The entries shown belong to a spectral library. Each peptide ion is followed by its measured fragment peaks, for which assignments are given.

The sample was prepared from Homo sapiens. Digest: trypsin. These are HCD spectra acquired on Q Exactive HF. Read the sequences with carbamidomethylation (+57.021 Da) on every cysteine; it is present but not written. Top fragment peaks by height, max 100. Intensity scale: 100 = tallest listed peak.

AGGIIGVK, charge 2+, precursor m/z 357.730
120.081 <30>
129.066 <27> [b2]
129.102 <64> [y1-H2O]
130.050 <9>
130.087 <36> [y1-NH3]
136.076 <100>
140.143 <12>
143.118 <25>
145.086 <9>
147.102 <13>
147.113 <60> [y1]
158.093 <13> [a3]
175.120 <44>
183.150 <12>
186.088 <11> [b3]
187.108 <17>
197.128 <11>
201.124 <15>
207.090 <26>
226.157 <10>
244.093 <14>
244.165 <52>
246.181 <17> [y2]
265.119 <14>
271.177 <9>
287.009 <10>
303.204 <45> [y3]
305.162 <11>
341.221 <11> [GGII internal]
416.287 <47> [y4]
421.256 <25>
529.373 <9> [y5]
550.296 <28>
586.394 <17> [y6]
643.412 <45> [y7]
Assignment confidence: firm